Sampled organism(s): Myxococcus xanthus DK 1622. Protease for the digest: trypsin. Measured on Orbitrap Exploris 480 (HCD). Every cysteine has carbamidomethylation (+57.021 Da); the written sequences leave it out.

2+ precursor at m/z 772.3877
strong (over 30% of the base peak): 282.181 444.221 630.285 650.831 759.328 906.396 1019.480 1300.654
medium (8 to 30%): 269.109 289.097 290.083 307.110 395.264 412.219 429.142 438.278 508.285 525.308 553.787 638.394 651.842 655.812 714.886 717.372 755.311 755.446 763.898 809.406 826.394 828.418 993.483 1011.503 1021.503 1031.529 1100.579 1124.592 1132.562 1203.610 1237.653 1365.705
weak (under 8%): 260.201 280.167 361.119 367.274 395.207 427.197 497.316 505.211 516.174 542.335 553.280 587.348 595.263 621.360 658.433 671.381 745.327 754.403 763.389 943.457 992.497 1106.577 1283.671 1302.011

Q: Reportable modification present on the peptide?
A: No modification to report.

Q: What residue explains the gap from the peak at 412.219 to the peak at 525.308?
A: Measured gap 113.089 versus residue mass 113.084: a match to leucine or isoleucine (L/I).

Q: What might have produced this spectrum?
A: DKPAILFEGEPGDR
Confidence in the match: near certain
Close rivals: n/a

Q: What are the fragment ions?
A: internal PAI = 282.181, internal PAIL = 395.264, b4+ = 412.219, y4-NH3+ = 427.197, y4+ = 444.221, b5+ = 525.308, internal PAILF = 542.335, b6-NH3+ = 621.360, y6+ = 630.285, b6+ = 638.394, y12++ = 650.831, internal PAILFE = 671.381, y13++ = 714.886, y7+ = 759.328, precursor-H2O++ = 763.389, y8+ = 906.396, y9+ = 1019.480, y10+ = 1132.562, y11+ = 1203.610, y12+ = 1300.654

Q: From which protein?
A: Acetyl-coenzyme A synthetase (acsA, Q1D984), residues 107 to 120.